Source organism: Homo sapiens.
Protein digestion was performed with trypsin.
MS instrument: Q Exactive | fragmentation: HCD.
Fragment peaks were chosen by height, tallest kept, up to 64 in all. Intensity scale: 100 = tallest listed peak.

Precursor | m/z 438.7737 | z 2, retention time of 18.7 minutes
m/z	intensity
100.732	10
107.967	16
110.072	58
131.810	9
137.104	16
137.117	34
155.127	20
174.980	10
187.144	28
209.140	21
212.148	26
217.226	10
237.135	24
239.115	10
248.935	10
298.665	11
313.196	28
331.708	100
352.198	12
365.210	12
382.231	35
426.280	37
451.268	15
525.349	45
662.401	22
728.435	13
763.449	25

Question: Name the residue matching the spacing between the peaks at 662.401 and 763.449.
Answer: The spacing comes out at 101.048. That corresponds to threonine (T), residue mass 101.048.

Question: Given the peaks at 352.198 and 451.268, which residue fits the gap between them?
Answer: For a gap of 99.070, the match is valine (V), with residue mass 99.068.

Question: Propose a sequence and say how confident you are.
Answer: LTHVLTGK[+8.0142] (secure)

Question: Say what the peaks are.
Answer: {"155.13": "y(1)", "212.15": "y(2)", "313.20": "y(3)", "426.28": "y(4)", "525.35": "y(5)", "662.40": "y(6)", "331.71": "y(6)++", "763.45": "y(7)", "382.23": "y(7)++", "352.20": "b(3)", "451.27": "b(4)", "137.12": "y(1)-H2O", "187.14": "a(2)", "209.14": "int(HV-CO)", "237.14": "int(HV)", "239.12": "int(TH)", "110.07": "Imm-H"}

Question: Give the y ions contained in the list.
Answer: y1, y2, y3, y4, y5, y6 and y7.

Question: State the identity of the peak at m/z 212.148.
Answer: The ion observed at m/z 212.148 is y(2). It represents the last 2 residues (GK), charge 1+.

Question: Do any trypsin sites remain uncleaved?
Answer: None present.

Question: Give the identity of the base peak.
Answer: Identity of m/z 331.708: y(6)++ - the last 6 residues (HVLTGK), charge 2+.